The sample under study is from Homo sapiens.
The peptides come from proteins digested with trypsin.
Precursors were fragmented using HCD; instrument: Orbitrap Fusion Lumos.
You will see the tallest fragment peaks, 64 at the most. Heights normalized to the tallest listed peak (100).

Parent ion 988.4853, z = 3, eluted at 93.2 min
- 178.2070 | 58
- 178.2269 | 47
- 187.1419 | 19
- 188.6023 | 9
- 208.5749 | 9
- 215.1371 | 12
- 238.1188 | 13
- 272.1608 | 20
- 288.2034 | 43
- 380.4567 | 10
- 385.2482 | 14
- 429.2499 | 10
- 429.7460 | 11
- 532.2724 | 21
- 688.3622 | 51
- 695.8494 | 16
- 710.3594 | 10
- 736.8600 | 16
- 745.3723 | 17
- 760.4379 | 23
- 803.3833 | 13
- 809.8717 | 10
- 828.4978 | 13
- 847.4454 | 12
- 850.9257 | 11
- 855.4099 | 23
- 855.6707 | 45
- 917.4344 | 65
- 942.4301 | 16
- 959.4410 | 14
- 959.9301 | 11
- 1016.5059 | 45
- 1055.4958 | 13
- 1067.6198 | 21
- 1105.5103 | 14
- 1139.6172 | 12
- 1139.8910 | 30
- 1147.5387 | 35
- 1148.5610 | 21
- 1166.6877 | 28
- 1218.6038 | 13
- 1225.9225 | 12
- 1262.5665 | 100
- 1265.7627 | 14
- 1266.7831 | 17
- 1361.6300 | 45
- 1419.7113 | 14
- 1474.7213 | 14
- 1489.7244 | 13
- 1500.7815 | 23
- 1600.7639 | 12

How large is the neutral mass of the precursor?
2962.434 Da = 3 × (m/z − 1.00728).

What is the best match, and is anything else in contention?
1) TLGLYGK(+114.04)DQQEAALVDMVNDGVEDLR [0.99]

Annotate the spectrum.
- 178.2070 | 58 ?
- 178.2269 | 47 ?
- 187.1419 | 19 a2
- 188.6023 | 9 ?
- 208.5749 | 9 ?
- 215.1371 | 12 b2
- 238.1188 | 13 ?
- 272.1608 | 20 b3
- 288.2034 | 43 y2
- 380.4567 | 10 ?
- 385.2482 | 14 b4
- 429.2499 | 10 ?
- 429.7460 | 11 ?
- 532.2724 | 21 y4
- 688.3622 | 51 y6
- 695.8494 | 16 ?
- 710.3594 | 10 ?
- 736.8600 | 16 b13-17^2
- 745.3723 | 17 b13^2
- 760.4379 | 23 ?
- 803.3833 | 13 y7
- 809.8717 | 10 ?
- 828.4978 | 13 ?
- 847.4454 | 12 ?
- 850.9257 | 11 ?
- 855.4099 | 23 ?
- 855.6707 | 45 ?
- 917.4344 | 65 y8
- 942.4301 | 16 ?
- 959.4410 | 14 ?
- 959.9301 | 11 ?
- 1016.5059 | 45 y9
- 1055.4958 | 13 ?
- 1067.6198 | 21 ?
- 1105.5103 | 14 ?
- 1139.6172 | 12 ?
- 1139.8910 | 30 ?
- 1147.5387 | 35 y10
- 1148.5610 | 21 ?
- 1166.6877 | 28 ?
- 1218.6038 | 13 b10
- 1225.9225 | 12 ?
- 1262.5665 | 100 y11
- 1265.7627 | 14 ?
- 1266.7831 | 17 ?
- 1361.6300 | 45 y12
- 1419.7113 | 14 ?
- 1474.7213 | 14 y13
- 1489.7244 | 13 b13
- 1500.7815 | 23 ?
- 1600.7639 | 12 ?

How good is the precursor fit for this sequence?
The calculated m/z is 988.4853, so the error is 0.0 ppm.

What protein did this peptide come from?
Glutathione S-transferase P (GSTP1, P09211), residues 76 to 101.

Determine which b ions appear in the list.
b2, b3, b4, b10 and b13.